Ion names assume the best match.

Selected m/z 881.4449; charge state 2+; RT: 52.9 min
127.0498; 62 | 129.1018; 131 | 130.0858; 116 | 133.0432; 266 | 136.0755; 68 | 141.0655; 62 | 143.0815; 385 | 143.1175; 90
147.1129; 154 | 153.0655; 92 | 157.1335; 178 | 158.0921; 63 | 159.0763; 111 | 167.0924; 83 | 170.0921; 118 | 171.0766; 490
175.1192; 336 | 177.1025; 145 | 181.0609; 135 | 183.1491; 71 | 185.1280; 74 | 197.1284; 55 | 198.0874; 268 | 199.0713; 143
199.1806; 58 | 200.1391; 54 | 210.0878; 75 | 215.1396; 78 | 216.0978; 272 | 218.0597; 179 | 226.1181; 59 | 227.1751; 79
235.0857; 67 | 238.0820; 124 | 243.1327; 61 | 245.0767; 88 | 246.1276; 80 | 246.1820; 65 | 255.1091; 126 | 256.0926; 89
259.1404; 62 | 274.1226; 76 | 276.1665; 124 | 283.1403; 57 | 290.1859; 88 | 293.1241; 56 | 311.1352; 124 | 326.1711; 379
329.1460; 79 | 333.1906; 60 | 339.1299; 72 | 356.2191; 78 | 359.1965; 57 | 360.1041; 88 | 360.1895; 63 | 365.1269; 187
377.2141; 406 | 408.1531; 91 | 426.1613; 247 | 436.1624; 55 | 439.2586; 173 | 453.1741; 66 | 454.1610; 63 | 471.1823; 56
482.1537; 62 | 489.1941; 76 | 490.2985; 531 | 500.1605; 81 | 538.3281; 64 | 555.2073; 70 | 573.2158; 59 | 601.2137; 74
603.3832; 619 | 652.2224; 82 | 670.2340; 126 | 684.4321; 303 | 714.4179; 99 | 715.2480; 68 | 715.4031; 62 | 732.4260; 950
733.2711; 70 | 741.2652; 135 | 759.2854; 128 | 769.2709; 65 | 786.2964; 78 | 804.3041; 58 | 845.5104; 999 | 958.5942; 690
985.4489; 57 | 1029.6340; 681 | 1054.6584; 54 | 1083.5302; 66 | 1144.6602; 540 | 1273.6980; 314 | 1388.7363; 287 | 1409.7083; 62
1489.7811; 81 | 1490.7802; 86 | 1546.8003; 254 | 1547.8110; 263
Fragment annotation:
ion	m/z
y1	175.1192
y2	276.1665
y3	377.2141
y4	490.2985
y5	603.3832
y6	732.4260
y7	845.5104
y8	958.5942
y9	1029.6340
y10	1144.6602
y11	1273.6980
y12	1388.7363
y13	1489.7811
y14	1546.8003
b2	216.0978
b5	489.1941
b7	733.2711
b8	804.3041
y1-NH3	158.0921
y2-NH3	259.1404
y3-NH3	360.1895
y6-H2O	714.4179
y6-NH3	715.4031
b2-H2O	198.0874
b3-H2O	255.1091
b5-H2O	471.1823
b7-H2O	715.2480
b8-H2O	786.2964
TG-H2O internal	141.0655
AL-CO internal	157.1335
TG internal	159.0763
AL internal	185.1280
LT-H2O internal	197.1284
LI-CO internal	199.1806
LT internal	215.1396
LI internal	227.1751
IE internal	243.1327
DE internal	245.0767
LIE internal	356.2191
DED internal	360.1041
y13 isotope	1490.7802
y14 isotope	1547.8110
Rank 1: (cam)-GTGTDEDALIEILTTR
Match probability: 0.50
Other candidates: something unlisted, probability 0.50
Neutral mass: 1760.875 Da

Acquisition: Sample conditions: genotype: wild type. Cleavage enzyme: trypsin. Ions fragmented via HCD.